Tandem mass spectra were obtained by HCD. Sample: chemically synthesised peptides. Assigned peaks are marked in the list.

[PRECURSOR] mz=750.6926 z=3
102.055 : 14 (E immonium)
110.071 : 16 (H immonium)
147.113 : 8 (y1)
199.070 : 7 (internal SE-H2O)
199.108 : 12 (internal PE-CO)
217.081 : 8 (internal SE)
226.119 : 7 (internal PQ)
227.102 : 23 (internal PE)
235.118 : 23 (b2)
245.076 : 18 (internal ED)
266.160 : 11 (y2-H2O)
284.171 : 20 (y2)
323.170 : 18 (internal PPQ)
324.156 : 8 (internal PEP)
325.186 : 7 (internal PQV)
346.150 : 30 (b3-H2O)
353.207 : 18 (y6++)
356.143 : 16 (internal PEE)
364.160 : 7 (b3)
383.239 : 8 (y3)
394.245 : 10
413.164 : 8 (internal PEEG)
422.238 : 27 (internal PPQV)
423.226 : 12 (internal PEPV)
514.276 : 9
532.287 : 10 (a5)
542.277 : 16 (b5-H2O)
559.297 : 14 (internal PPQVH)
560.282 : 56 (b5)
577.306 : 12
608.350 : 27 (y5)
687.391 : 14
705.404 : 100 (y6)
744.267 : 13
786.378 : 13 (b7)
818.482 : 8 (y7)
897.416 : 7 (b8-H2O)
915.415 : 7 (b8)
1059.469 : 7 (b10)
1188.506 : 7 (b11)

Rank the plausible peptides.
1. HPEPVPEEGSEDELPPQVHK - 99%

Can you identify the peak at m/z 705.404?
The peak at m/z 705.404 comes from y6, that is, the last 6 residues (PPQVHK), charge 1+.